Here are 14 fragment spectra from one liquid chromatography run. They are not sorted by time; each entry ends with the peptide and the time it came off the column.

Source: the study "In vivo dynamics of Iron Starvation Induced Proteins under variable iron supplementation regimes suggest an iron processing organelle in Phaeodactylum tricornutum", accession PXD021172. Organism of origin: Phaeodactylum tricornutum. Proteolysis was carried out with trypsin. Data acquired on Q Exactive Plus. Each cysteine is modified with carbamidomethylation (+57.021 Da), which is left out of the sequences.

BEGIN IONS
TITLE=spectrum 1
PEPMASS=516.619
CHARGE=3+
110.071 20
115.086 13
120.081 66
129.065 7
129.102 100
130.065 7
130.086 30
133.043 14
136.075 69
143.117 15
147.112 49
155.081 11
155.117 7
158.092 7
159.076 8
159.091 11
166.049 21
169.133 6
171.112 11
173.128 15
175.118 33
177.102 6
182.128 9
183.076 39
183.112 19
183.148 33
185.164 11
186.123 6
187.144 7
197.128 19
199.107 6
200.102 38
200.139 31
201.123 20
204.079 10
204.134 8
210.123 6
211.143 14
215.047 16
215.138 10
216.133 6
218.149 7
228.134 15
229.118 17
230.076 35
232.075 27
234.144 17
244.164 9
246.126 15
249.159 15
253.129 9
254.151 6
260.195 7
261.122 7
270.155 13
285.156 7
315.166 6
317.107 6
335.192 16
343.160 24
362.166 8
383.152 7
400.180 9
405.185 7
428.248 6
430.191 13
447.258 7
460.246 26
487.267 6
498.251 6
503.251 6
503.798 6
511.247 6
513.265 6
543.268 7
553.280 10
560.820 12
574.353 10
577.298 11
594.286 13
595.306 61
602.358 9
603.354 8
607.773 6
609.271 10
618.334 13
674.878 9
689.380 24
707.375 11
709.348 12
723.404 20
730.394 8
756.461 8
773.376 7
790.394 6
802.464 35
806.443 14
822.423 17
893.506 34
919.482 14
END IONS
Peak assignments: 147.11 y1; 234.14 y2; 335.19 y3; 498.25 y4; 595.31 y5; 723.40 y6; 893.51 y8; 447.26 y8^2; 503.80 y9^2; 560.82 y10^2; 618.33 y11^2; 674.88 y12^2; 200.10 b2; 129.10 y1-H2O; 130.09 y1-NH3; 216.13 y2-H2O; 577.30 y5-H2O; 730.39 y13-NH3^2; 183.08 b2-NH3; 285.16 NLG internal; 343.16 LDN internal; 400.18 DNLG internal; 136.08 imm(Y)
Sequences that fit:
1) AQLDNLGIKPYTSK	very strong
RT (min): 36.0

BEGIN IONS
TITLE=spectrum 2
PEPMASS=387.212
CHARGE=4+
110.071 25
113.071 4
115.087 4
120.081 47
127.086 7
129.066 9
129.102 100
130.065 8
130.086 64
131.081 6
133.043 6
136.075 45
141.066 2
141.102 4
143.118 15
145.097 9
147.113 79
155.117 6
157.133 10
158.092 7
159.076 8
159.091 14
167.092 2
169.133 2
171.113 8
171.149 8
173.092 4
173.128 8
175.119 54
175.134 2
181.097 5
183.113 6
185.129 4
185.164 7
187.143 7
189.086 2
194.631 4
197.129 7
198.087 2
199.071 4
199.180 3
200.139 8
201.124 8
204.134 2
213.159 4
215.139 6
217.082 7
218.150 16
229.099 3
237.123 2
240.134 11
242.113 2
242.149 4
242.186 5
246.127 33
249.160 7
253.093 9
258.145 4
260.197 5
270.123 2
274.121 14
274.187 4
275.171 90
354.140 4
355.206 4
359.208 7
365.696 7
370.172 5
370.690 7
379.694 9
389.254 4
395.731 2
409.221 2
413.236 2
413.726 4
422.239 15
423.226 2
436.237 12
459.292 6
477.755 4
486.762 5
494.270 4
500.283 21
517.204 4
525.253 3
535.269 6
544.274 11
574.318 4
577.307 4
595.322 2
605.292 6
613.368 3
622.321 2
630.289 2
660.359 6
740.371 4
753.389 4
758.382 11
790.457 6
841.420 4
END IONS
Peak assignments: 147.11 y1; 218.15 y2; 275.17 y3; 194.63 y4^2; 459.29 y5; 574.32 y6; 242.19 b2; 127.09 b3^3; 494.27 b4; 595.32 b5; 758.38 b6; 379.69 b6^2; 436.24 b7^2; 486.76 b8^2; 544.27 b9^2; 129.10 y1-H2O; 130.09 y1-NH3; 200.14 y2-H2O; 201.12 y2-NH3; 258.15 y3-NH3; 577.31 b5-H2O; 740.37 b6-H2O; 370.69 b6-H2O^2; 477.76 b8-H2O^2; 535.27 b9-H2O^2; 129.07 GA internal; 143.12 IG-CO internal; 157.13 AI-CO internal; 171.11 IG internal; 185.13 AI internal; 187.14 LT-CO internal; 189.09 DT-CO internal; 197.13 LT-H2O internal; 199.07 DT-H2O internal; 215.14 LT internal; 217.08 DT internal; 242.15 AIG internal; 253.09 HD internal; 354.14 HDT internal; 517.20 HDTY internal; 110.07 imm(H); 136.08 imm(Y)
Sequences that fit:
1) LKHDTYLTDAIGAK	very strong
RT (min): 27.3

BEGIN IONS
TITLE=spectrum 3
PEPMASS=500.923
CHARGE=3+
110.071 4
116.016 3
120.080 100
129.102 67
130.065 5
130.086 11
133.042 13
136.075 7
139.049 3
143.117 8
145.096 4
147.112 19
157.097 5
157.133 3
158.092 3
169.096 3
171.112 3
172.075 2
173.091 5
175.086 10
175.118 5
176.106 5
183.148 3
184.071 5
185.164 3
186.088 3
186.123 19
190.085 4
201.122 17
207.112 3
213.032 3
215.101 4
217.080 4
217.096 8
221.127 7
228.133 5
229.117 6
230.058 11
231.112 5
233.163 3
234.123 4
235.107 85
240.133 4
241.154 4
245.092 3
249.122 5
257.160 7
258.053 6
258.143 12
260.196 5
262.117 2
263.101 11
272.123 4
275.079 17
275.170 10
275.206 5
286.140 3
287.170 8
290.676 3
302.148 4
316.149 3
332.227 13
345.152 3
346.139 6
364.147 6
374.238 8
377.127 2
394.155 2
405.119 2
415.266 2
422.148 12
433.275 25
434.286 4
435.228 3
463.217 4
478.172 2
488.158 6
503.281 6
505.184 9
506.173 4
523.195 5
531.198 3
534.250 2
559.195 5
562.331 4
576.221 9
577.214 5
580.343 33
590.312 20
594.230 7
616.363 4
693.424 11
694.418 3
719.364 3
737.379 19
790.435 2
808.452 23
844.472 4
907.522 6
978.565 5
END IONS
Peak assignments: 147.11 y1; 275.21 y2; 332.23 y3; 433.28 y4; 580.34 y5; 290.68 y5^2; 693.42 y6; 808.45 y7; 907.52 y8; 978.57 y9; 275.08 b2; 422.15 b3; 523.20 b4; 594.23 b5; 129.10 y1-H2O; 130.09 y1-NH3; 415.27 y4-H2O; 562.33 y5-H2O; 790.44 y7-H2O; 258.05 b2-NH3; 405.12 b3-NH3; 505.18 b4-H2O; 506.17 b4-NH3; 576.22 b5-H2O; 133.04 a1; 394.16 a3; 286.14 AVD internal; 287.17 TGK internal; 120.08 imm(F)
Sequences that fit:
1) CNFTAVDIFTGKK	very strong
Likely co-fragmented peptide: DFFSEVQK, charge 2, m/z 500.24; its peaks: 263.10 b2; 275.17 y2; 374.24 y3; 503.28 y4; 590.31 y5; 737.38 y6
RT (min): 47.0

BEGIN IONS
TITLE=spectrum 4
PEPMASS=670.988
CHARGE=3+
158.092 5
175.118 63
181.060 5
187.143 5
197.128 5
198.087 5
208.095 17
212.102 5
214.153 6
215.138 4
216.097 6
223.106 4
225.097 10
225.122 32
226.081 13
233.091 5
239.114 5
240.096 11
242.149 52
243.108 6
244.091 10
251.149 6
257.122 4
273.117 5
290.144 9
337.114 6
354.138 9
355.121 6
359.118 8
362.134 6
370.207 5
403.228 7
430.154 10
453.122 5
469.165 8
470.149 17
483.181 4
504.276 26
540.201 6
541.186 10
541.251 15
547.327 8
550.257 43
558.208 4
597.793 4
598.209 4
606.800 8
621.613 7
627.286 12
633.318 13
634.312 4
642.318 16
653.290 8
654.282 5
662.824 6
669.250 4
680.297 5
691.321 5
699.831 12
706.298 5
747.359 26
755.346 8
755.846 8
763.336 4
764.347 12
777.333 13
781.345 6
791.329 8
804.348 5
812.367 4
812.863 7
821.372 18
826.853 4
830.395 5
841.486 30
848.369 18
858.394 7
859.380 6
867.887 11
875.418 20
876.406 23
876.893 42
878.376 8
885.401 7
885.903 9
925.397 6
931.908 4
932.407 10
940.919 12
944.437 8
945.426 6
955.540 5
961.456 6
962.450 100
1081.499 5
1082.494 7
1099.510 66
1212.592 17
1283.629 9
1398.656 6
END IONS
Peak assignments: 175.12 y1; 290.14 y2; 403.23 y3; 504.28 y4; 633.32 y5; 747.36 y6; 875.42 y7; 962.45 y8; 1099.51 y9; 550.26 y9^2; 1212.59 y10; 606.80 y10^2; 1283.63 y11; 642.32 y11^2; 1398.66 y12; 699.83 y12^2; 764.35 y13^2; 821.37 y14^2; 885.40 y15^2; 242.15 b2; 370.21 b3; 158.09 y1-NH3; 273.12 y2-NH3; 858.39 y7-NH3; 944.44 y8-H2O; 945.43 y8-NH3; 1081.50 y9-H2O; 541.25 y9-H2O^2; 597.79 y10-H2O^2; 691.32 y12-NH3^2; 755.35 y13-H2O^2; 755.85 y13-NH3^2; 812.37 y14-H2O^2; 812.86 y14-NH3^2; 876.89 y15-NH3^2; 940.92 y16-NH3^2; 225.12 b2-NH3; 781.35 b7-H2O; 214.15 a2; 187.14 TL-CO internal; 197.13 TL-H2O internal; 198.09 SQ-H2O internal; 215.14 TL internal; 216.10 SQ internal; 225.10 HS internal; 226.08 NE-H2O internal; 243.11 QN internal; 244.09 NE internal; 251.15 LH internal; 257.12 QQ internal; 359.12 NED internal; 430.15 NEDA internal; 885.90 y15^2+i; 1082.49 y9-H2O+i
Sequences that fit:
1) LQQNEDALHSQNETLDR	very strong
RT (min): 23.0

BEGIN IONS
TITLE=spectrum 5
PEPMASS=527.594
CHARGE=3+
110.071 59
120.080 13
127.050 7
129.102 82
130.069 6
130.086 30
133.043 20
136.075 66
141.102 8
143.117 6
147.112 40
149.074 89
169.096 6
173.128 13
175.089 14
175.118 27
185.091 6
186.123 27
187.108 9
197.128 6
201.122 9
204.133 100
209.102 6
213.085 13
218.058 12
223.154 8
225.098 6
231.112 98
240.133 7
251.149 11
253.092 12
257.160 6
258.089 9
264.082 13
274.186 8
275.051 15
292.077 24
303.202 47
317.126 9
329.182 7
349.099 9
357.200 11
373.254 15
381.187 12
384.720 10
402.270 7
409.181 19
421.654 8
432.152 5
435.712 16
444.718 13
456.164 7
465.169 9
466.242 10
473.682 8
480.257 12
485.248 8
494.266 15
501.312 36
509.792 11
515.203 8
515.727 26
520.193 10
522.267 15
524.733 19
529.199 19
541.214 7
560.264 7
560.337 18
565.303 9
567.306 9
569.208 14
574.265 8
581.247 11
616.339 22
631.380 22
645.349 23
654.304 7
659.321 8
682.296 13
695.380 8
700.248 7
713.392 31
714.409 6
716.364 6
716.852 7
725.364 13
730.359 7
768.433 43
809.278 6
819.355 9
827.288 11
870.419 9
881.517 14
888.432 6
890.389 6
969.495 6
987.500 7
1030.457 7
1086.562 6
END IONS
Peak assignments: 147.11 y1; 204.13 y2; 303.20 y3; 402.27 y4; 560.34 y6; 631.38 y7; 768.43 y8; 384.72 y8^2; 881.52 y9; 509.79 y10^2; 567.31 y11^2; 645.35 y13^2; 725.36 y14^2; 292.08 b2; 349.10 b3; 700.25 b6; 129.10 y1-H2O; 130.09 y1-NH3; 186.12 y2-H2O; 187.11 y2-NH3; 716.36 y14-H2O^2; 716.85 y14-NH3^2; 581.25 b11-H2O^2; 264.08 a2; 317.13 CGV internal; 329.18 AGTV internal; 409.18 GVDH internal; 432.15 CGVD internal; 110.07 imm(H); 133.04 imm(C(cam))
Sequences that fit:
1) MCGVDHIHAGTVVGK	very strong
RT (min): 22.3

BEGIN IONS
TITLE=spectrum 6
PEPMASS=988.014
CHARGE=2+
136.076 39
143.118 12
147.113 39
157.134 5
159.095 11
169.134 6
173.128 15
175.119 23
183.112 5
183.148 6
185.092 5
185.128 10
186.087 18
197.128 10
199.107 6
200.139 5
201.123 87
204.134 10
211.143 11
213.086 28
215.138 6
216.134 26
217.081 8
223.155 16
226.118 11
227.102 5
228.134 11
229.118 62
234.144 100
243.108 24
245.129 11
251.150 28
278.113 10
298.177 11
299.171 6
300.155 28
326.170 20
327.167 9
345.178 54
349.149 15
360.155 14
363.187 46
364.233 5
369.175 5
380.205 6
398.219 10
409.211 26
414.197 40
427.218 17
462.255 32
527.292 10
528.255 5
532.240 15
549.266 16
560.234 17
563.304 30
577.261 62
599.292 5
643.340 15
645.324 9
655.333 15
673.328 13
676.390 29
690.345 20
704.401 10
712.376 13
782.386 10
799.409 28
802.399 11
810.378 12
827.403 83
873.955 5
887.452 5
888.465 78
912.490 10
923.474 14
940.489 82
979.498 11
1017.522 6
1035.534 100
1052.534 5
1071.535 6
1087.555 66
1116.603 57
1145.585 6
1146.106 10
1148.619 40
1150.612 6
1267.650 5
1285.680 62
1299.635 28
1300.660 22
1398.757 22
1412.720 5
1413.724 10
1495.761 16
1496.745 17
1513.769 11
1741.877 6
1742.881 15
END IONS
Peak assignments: 147.11 y1; 234.14 y2; 363.19 y3; 462.26 y4; 563.30 y5; 676.39 y6; 888.47 y8; 1035.53 y9; 1148.62 y10; 1285.68 y11; 643.34 y11^2; 1398.76 y12; 873.96 y15^2; 229.12 b2; 300.16 b3; 414.20 b4; 577.26 b5; 690.35 b6; 827.40 b7; 940.49 b8; 1087.56 b9; 1299.64 b11; 1412.72 b12; 1513.77 b13; 1741.88 b15; 216.13 y2-H2O; 345.18 y3-H2O; 1017.52 y9-H2O; 560.23 b5-NH3; 810.38 b7-NH3; 1495.76 b13-H2O; 1496.75 b13-NH3; 201.12 a2; 549.27 a5; 799.41 a7; 912.49 a8; 979.50 parent-NH3^2; 157.13 IA-CO internal; 185.09 PD-CO internal; 185.13 IA internal; 186.09 AN internal; 197.13 IT-H2O internal; 213.09 PD internal; 215.14 IT internal; 217.08 ES internal; 223.16 LH-CO internal; 245.13 FP internal; 251.15 LH internal; 278.11 NY internal; 299.17 IAN internal; 326.17 PDI internal; 349.15 ANY internal; 360.16 FPD internal; 364.23 LHI internal; 398.22 HIF internal; 427.22 PDIT internal; 528.26 NYLH internal; 655.33 PDITVE internal; 136.08 imm(Y)
Sequences that fit:
1) DIANYLHIFPDITVESK	very strong
RT (min): 74.4

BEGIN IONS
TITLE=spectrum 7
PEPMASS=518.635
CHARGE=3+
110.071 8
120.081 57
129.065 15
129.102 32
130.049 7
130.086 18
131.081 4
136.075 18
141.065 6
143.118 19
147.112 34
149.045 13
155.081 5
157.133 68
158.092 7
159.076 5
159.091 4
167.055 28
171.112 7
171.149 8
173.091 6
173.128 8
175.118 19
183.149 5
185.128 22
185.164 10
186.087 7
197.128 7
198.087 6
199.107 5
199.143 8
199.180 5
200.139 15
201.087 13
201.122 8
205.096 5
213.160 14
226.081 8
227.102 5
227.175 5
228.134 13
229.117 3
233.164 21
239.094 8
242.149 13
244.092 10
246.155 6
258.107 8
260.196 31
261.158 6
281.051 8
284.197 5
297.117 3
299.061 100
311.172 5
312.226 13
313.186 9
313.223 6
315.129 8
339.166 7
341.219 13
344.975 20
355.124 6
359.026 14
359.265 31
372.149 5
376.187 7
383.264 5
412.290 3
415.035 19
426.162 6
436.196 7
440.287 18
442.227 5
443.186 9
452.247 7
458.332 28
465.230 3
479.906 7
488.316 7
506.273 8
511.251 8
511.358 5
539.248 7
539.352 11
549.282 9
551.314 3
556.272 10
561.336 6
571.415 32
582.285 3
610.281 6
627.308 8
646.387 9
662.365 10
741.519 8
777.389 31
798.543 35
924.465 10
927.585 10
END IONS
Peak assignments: 147.11 y1; 260.20 y2; 359.27 y3; 458.33 y4; 571.42 y5; 741.52 y7; 798.54 y8; 927.59 y9; 185.13 b2; 242.15 b3; 313.19 b4; 442.23 b5; 556.27 b6; 627.31 b7; 129.10 y1-H2O; 130.09 y1-NH3; 539.25 b6-NH3; 610.28 b7-NH3; 157.13 a2; 226.08 EGG-H2O internal; 228.13 GGL internal; 244.09 EGG internal; 258.11 GAE internal; 284.20 GLL internal; 297.12 AEN-H2O internal; 312.23 LVV internal; 315.13 AEN internal; 341.22 GGLL internal; 372.15 GAEN internal; 383.26 GLLV internal
Sequences that fit:
1) ALGAENAEGGLLVVIK	very strong
RT (min): 58.9

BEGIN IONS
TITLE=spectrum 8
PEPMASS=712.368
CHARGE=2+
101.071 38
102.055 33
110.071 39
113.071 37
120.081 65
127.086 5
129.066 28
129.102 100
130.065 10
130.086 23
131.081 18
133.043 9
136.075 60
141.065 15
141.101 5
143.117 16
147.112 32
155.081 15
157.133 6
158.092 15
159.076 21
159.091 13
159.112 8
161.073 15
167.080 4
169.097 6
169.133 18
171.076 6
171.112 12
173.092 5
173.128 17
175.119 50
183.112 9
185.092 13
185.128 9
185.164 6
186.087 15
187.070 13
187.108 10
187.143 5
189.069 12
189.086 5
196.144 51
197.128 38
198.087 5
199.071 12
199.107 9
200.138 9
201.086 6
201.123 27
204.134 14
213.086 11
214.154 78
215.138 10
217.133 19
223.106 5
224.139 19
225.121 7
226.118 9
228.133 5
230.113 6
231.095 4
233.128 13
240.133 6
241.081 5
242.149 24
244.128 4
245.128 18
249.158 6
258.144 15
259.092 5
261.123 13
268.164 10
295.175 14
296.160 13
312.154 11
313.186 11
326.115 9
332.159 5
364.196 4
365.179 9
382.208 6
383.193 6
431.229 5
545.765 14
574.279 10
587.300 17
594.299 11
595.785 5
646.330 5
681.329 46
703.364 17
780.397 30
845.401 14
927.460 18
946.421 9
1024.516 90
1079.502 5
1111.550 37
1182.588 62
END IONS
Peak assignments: 175.12 y1; 594.30 y4; 681.33 y5; 780.40 y6; 927.46 y7; 1024.52 y8; 1111.55 y9; 1182.59 y10; 242.15 b2; 313.19 b3; 158.09 y1-NH3; 224.14 b2-H2O; 225.12 b2-NH3; 295.18 b3-H2O; 296.16 b3-NH3; 382.21 b4-H2O; 383.19 b4-NH3; 101.07 a1; 214.15 a2; 703.36 parent-H2O^2; 131.08 AS-CO internal; 141.07 AS-H2O internal; 157.13 IA-CO internal; 159.08 AS internal; 159.11 VS-CO internal; 167.08 SP-H2O internal; 169.10 VS-H2O internal; 185.09 SP internal; 185.13 IA internal; 187.11 VS internal; 217.13 PF-CO internal; 245.13 PF internal; 332.16 SPF internal; 431.23 SPFV internal; 120.08 imm(F); 136.08 imm(Y)
Sequences that fit:
1) QIASPFVSYQQR	very strong
RT (min): 42.8

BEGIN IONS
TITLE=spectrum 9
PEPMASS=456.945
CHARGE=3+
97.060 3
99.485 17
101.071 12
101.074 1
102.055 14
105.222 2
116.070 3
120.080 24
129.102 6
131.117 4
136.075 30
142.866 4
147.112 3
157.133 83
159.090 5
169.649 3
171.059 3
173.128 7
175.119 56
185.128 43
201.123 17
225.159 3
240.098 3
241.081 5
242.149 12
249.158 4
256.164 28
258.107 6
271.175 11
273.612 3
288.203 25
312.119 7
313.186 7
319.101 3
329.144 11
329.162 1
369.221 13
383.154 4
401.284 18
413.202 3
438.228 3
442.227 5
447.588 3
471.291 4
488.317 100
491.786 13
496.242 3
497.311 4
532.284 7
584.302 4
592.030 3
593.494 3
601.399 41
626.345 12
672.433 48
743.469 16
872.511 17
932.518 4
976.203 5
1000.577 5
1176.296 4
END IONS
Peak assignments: 175.12 y1; 288.20 y2; 401.28 y3; 488.32 y4; 601.40 y5; 672.43 y6; 743.47 y7; 872.51 y8; 1000.58 y9; 185.13 b2; 256.16 b3; 497.31 b5; 626.35 b6; 271.18 y2-NH3; 471.29 y4-NH3; 491.79 y9-H2O^2; 157.13 a2; 173.13 LS-CO internal; 201.12 LS internal; 240.10 QE-H2O internal; 242.15 LQ internal; 258.11 QE internal; 313.19 ALQ internal; 329.14 QEA internal; 442.23 ALQE internal; 101.07 imm(Q); 102.06 imm(E)
Sequences that fit:
1) ALALQEAALSLLR	very strong
RT (min): 73.9

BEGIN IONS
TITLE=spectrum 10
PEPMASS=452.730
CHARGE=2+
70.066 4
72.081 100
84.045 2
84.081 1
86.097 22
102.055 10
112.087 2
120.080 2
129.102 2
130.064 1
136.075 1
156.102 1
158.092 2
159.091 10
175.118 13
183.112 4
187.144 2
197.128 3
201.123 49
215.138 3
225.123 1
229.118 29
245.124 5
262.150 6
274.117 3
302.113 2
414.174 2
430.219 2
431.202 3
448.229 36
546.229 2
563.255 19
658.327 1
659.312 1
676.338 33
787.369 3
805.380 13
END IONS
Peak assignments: 175.12 y1; 262.15 y2; 448.23 y3; 563.26 y4; 676.34 y5; 805.38 y6; 229.12 b2; 158.09 y1-NH3; 245.12 y2-NH3; 430.22 y3-H2O; 431.20 y3-NH3; 546.23 y4-NH3; 658.33 y5-H2O; 659.31 y5-NH3; 787.37 y6-H2O; 201.12 a2; 274.12 WS internal; 302.11 DW internal; 72.08 imm(V); 84.05 imm(E-H2O); 86.10 imm(L/I); 102.06 imm(E); 112.09 imm(R-NH3); 159.09 imm(W)
Sequences that fit:
1) VEIDWSR	very strong
RT (min): 38.0

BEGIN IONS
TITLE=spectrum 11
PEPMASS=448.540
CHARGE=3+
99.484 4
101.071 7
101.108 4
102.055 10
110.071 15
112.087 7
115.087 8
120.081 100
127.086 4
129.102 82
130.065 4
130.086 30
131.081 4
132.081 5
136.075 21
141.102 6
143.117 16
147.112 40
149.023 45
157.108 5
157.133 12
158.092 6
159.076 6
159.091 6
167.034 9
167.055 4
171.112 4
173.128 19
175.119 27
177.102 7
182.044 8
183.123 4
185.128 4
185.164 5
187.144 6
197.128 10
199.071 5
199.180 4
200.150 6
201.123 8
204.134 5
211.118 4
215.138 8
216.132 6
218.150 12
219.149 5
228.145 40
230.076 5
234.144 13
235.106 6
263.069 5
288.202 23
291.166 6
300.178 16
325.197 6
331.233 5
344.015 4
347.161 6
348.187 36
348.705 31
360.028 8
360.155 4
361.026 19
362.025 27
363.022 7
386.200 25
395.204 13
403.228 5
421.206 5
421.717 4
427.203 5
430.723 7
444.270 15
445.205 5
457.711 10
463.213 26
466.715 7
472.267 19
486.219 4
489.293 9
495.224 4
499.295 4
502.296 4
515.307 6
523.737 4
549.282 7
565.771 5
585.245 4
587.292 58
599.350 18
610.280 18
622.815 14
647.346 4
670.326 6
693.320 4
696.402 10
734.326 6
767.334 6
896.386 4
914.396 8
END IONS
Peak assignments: 147.11 y1; 234.14 y2; 291.17 y3; 348.19 y4; 463.21 y5; 610.28 y6; 228.15 b2; 325.20 b3; 472.27 b4; 587.29 b5; 734.33 b6; 129.10 y1-H2O; 130.09 y1-NH3; 216.13 y2-H2O; 445.21 y5-H2O; 693.32 y7-CH4SO; 585.25 y11-H2O^2; 211.12 b2-NH3; 670.33 b6-CH4SO; 200.15 a2; 444.27 a4; 427.20 parent-CH4SO^3; 230.08 DGG internal; 360.16 PFD internal; 101.11 imm(K); 112.09 imm(R-NH3); 120.08 imm(F)
Sequences that fit:
1) RAPFDM(+15.99)FDGGSK	very strong
RT (min): 30.9

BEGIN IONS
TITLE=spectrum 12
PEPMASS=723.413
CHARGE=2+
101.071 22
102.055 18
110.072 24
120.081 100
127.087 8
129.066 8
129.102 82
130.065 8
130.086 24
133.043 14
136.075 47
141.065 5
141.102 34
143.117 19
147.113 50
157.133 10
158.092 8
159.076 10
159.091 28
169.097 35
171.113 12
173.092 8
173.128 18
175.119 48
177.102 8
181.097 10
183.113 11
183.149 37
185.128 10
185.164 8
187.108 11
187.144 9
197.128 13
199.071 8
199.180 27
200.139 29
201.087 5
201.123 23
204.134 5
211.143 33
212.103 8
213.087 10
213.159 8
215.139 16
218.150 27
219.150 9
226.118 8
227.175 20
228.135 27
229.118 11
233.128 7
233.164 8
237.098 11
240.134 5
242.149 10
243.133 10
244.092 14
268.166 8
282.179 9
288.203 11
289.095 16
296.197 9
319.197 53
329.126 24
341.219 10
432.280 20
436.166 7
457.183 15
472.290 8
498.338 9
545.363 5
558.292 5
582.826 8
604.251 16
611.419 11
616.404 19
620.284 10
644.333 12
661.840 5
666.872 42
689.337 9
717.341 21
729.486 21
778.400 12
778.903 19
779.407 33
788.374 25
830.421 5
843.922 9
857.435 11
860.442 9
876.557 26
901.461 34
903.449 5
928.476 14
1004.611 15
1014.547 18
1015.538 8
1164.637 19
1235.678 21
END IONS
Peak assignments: 147.11 y1; 218.15 y2; 319.20 y3; 432.28 y4; 545.36 y5; 616.40 y6; 729.49 y7; 876.56 y8; 1004.61 y9; 1164.64 y10; 582.83 y10^2; 1235.68 y11; 666.87 y12^2; 211.14 b2; 282.18 b3; 717.34 b6; 830.42 b7; 901.46 b8; 1014.55 b9; 129.10 y1-H2O; 130.09 y1-NH3; 200.14 y2-H2O; 201.12 y2-NH3; 183.15 a2; 329.13 PAC internal; 436.17 CQF internal; 457.18 PACQ internal; 604.25 PACQF internal; 101.07 imm(Q); 120.08 imm(F); 133.04 imm(C(cam))
Sequences that fit:
1) IPACQFLALITAK	very strong
RT (min): 72.5

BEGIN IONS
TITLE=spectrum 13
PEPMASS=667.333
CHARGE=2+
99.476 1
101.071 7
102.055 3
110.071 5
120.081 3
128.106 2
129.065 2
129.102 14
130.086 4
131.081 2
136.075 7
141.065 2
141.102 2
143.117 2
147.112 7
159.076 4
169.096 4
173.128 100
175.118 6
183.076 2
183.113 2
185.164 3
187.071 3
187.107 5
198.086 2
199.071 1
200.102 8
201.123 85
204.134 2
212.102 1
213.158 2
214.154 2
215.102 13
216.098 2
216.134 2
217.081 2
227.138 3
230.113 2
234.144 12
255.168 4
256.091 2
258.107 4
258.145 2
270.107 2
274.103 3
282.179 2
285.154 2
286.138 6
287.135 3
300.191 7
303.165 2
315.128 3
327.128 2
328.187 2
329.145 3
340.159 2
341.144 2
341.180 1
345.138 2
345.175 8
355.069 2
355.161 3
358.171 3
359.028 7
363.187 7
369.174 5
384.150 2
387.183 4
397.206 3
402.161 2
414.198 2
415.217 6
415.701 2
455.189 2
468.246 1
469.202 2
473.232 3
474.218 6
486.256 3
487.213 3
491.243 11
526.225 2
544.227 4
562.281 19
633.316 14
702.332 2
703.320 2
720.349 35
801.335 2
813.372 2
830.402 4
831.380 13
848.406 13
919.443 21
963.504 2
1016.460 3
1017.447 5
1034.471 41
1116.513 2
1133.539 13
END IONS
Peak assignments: 147.11 y1; 234.14 y2; 363.19 y3; 491.24 y4; 562.28 y5; 633.32 y6; 720.35 y7; 848.41 y8; 919.44 y9; 1034.47 y10; 1133.54 y11; 201.12 b2; 300.19 b3; 415.22 b4; 486.26 b5; 129.10 y1-H2O; 130.09 y1-NH3; 216.13 y2-H2O; 345.18 y3-H2O; 473.23 y4-H2O; 474.22 y4-NH3; 702.33 y7-H2O; 703.32 y7-NH3; 830.40 y8-H2O; 831.38 y8-NH3; 415.70 y8-H2O^2; 1016.46 y10-H2O; 1017.45 y10-NH3; 1116.51 y11-NH3; 183.11 b2-H2O; 282.18 b3-H2O; 397.21 b4-H2O; 468.25 b5-H2O; 173.13 a2; 131.08 SA-CO internal; 141.07 SA-H2O internal; 159.08 SA internal; 185.16 LV-CO internal; 187.07 DA internal; 187.11 VD-CO internal; 198.09 QS-H2O internal; 199.07 ES-H2O internal; 200.10 AQ internal; 212.10 SAA-H2O internal; 213.16 LV internal; 215.10 VD internal; 216.10 QS internal; 217.08 ES internal; 230.11 SAA internal; 258.11 QE internal; 286.14 VDA internal; 287.14 AQS internal; 315.13 DAQ internal; 327.13 QES-H2O internal; 328.19 LVD internal; 329.15 AQE internal; 345.14 QES internal; 358.17 AQSA internal; 402.16 DAQS internal; 414.20 VDAQ internal; 101.07 imm(Q); 102.06 imm(E)
Sequences that fit:
1) SLVDAQSAAQESK	very strong
RT (min): 23.0

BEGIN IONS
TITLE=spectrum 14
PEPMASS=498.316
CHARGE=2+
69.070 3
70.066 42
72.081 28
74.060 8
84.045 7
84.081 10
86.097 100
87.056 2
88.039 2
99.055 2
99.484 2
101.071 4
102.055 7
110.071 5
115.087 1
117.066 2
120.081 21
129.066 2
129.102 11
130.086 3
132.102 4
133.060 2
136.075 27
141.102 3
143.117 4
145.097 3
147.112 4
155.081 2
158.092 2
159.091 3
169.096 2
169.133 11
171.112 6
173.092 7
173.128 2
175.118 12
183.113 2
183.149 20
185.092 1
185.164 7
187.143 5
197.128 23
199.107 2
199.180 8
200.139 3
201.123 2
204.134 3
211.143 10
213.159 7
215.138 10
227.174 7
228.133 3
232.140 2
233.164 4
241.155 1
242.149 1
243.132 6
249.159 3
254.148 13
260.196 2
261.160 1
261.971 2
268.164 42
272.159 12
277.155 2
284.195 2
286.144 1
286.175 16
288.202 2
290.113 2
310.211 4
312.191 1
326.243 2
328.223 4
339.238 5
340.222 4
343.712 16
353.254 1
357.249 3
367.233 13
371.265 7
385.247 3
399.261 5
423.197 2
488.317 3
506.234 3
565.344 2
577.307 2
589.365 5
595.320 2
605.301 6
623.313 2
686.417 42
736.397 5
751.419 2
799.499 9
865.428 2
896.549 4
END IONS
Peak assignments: 175.12 y1; 288.20 y2; 488.32 y4; 589.37 y5; 686.42 y6; 343.71 y6^2; 799.50 y7; 896.55 y8; 197.13 b2; 310.21 b3; 158.09 y1-NH3; 169.13 a2; 171.11 PT-CO internal; 173.13 IS-CO internal; 183.11 IS-H2O internal; 183.15 PL-CO internal; 187.14 TI-CO internal; 199.11 PT internal; 201.12 IS internal; 211.14 PL internal; 215.14 TI internal; 312.19 LPT internal; 70.07 imm(P); 72.08 imm(V); 74.06 imm(T); 86.10 imm(L/I)
Sequences that fit:
1) VPLPTISLR	very strong
RT (min): 51.8